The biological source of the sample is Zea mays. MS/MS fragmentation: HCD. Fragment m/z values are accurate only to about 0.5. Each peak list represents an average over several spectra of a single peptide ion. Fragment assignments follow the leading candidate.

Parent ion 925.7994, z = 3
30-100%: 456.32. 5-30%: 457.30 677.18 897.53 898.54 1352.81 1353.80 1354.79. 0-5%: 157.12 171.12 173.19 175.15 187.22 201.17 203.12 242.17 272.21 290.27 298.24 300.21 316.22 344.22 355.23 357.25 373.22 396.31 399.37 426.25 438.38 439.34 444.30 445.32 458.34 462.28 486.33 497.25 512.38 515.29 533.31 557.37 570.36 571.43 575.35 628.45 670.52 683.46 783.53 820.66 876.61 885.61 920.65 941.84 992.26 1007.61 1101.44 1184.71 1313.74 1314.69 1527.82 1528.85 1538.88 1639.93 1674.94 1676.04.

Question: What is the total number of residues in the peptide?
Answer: Residue count: 26.

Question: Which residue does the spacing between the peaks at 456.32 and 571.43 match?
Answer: The two peaks differ by 115.11; this matches aspartate (D), residue mass 115.03.

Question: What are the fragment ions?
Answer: {"175.15": "y1 +R", "456.32": "y4 +PPS", "571.43": "y5 +D", "670.52": "y6 +V", "783.53": "y7 +L", "920.65": "y8 +H", "1352.81": "y12", "677.18": "y12^2", "1538.88": "y14 +SV", "1639.93": "y15 +T", "820.66": "y15^2", "992.26": "y18^2 +TIE", "201.17": "b2 +IS", "316.22": "b3 +D", "575.35": "b6 +STA", "438.38": "y4-H2O", "439.34": "y4-NH3", "486.33": "b5-H2O", "557.37": "b6-H2O", "173.19": "a2", "457.30": "y4 M+1", "1353.80": "y12 M+1"}

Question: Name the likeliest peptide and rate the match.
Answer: ISDSTAAFTIETSVPFTSHLVDPPSR (prob. 99%)

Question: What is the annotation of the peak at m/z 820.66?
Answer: What appears at m/z 820.66 is y15^2, namely the last 15 residues (TSVPFTSHLVDPPSR), charge 2+.

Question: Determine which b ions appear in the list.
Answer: b2, b3 and b6.

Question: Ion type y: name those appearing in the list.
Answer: y1, y4, y5, y6, y7, y8, y12, y14, y15 and y18.